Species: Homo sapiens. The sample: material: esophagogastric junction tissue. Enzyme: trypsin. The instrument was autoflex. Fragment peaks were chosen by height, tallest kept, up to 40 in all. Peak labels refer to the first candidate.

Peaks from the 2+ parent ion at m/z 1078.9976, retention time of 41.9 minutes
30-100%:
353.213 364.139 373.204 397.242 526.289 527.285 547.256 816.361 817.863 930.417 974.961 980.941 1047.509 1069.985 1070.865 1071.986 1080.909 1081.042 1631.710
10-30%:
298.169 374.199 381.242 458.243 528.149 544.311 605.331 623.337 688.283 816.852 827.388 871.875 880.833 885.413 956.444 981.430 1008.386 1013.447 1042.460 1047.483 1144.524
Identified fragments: 373.204 = y3, 397.242 = b4, 526.289 = b5, 605.331 = b6-H2O, 623.337 = b6, 816.361 = y14^2, 871.875 = y15-H2O^2, 885.413 = b8, 930.417 = y16^2, 980.941 = y17^2, 1013.447 = b9, 1069.985 = parent-H2O^2, 1144.524 = y10, 1631.710 = y14
Plausible peptides:
* PVTVEPM(ox)DQLDDEEGLPEK - 85%
Mods: oxidation on M7; Chemical formula: C91H145N21O37S; Monoisotopic mass: 2155.9831 Da; Mass error: -1.1 ppm; Share of listed intensity explained: 44%; From protein: Non-POU domain-containing octamer-binding protein (NONO, Q15233); Protein positions: 221-239; Species: Homo sapiens; Measured neutral mass: 2155.981 Da; Order taken from the database: P1-V2, M7-D8, L10-L16, P17-K19